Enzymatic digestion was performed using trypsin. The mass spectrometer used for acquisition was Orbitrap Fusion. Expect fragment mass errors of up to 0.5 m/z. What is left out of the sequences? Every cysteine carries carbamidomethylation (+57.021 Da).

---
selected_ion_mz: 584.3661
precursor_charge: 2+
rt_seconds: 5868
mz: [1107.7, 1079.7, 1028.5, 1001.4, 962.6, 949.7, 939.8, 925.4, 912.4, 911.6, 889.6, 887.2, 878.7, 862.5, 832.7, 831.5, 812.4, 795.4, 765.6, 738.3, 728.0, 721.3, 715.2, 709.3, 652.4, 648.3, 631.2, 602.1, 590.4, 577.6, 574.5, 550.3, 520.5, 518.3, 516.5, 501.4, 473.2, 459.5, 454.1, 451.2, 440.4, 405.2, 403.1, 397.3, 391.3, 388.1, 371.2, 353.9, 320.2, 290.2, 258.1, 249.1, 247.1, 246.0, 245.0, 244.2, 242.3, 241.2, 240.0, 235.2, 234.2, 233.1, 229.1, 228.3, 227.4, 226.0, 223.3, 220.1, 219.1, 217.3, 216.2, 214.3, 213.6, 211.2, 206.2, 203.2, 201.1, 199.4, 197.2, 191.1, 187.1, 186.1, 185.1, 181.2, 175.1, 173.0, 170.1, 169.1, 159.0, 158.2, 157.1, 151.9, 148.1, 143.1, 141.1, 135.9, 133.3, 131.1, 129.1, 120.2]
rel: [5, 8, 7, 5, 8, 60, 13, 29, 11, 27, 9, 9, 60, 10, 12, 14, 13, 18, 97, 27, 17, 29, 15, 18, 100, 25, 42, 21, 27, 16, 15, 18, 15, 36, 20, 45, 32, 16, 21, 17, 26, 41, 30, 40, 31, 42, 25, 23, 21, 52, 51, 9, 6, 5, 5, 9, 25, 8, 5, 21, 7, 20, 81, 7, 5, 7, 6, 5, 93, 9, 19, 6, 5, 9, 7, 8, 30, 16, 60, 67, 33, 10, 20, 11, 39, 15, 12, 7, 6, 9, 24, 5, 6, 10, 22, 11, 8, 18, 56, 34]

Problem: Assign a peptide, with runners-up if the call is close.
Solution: {"AFAILGRPLPL": "very high"}

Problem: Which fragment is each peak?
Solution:
immonium F: 120.2
a2: 191.1
b2-H2O: 201.1
y2-H2O: 211.2
b2: 219.1
y2: 229.1
b3: 290.2
b4: 403.1
b5: 516.5
y6: 652.4
y7: 765.6
y8: 878.7
b9: 939.8
y9: 949.7
y10-NH3: 1079.7

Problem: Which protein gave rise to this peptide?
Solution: N-acetyltransferase domain-containing protein (MSMEG_4238, A0R027), residues 195 to 205 (shared; other genes: 1).

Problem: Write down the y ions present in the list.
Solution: y2, y6, y7, y8 and y9.

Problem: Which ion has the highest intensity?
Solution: m/z 652.4 represents y6, namely the last 6 residues (GRPLPL), charge 1+.